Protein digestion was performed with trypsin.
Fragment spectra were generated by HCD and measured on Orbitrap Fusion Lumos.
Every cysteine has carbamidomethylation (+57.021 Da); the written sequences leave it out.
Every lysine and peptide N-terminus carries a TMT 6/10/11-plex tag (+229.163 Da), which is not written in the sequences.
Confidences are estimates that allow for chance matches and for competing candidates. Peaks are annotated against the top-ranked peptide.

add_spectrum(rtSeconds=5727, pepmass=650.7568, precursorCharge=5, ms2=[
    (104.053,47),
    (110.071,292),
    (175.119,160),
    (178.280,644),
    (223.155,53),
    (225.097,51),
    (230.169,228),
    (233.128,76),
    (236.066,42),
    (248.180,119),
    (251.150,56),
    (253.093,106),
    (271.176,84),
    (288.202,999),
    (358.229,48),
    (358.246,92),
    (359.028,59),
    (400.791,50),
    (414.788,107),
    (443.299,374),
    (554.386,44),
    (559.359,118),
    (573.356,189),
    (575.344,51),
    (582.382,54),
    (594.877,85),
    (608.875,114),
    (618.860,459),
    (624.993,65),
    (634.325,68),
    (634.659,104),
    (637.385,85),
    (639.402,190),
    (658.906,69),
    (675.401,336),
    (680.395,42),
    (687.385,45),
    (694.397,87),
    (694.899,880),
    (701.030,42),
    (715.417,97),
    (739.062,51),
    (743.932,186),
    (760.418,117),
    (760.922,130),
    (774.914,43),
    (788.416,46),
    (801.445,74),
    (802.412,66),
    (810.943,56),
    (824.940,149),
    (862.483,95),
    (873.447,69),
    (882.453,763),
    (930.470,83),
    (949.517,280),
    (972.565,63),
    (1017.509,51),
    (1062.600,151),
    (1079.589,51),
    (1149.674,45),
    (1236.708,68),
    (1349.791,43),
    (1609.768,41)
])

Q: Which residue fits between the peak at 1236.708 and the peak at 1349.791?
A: Here the gap is 113.083, a match for leucine or isoleucine (L/I) with its residue mass of 113.084.

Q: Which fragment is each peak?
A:
- y1 +R, 175.119
- y2 +L, 288.202
- y7, 1149.674
- y7²⁺, 575.344
- y8 +S, 1236.708
- y8²⁺, 618.860
- y9 +L, 1349.791
- y9²⁺, 675.401
- y10²⁺ +H, 743.932
- y11²⁺ +D, 801.445
- y15²⁺, 1017.509
- b1 +Q, 358.229
- b2²⁺ +K, 358.246
- b3²⁺ +L, 414.788
- b4²⁺ +G, 443.299
- b6²⁺ +PY, 573.356
- b7²⁺ +A, 608.875
- b8²⁺ +G, 637.385
- b9²⁺ +D, 694.899
- b10²⁺ +M, 760.418
- b11²⁺ +E, 824.940
- b12²⁺ +D, 882.453
- b13³⁺ +H, 634.325
- b15³⁺ +LS, 701.030
- y2-NH3, 271.176
- b12-H2O²⁺, 873.447
- HL-CO internal, 223.155
- DH-CO internal, 225.097
- HL internal, 251.150
- DH internal, 253.093
- LEKD internal, 715.417
- Imm-M, 104.053
- Imm-H, 110.071
- whole tag, 230.169
- b13³⁺ iso1, 634.659
- b10²⁺ iso1, 760.922

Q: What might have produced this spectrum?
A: QKLGPYAGDMEDHLSFLEKDLR, high

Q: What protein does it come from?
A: Apolipoprotein A-IV (APOA4, E2RE76, Canis lupus), residues 321 to 342.

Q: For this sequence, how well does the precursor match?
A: That is an error of +0.1 ppm, since the calculated m/z is 650.7567.

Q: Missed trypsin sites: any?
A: 2, after K2 and K19.

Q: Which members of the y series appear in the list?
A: y1, y2, y7, y8, y9, y10, y11 and y15.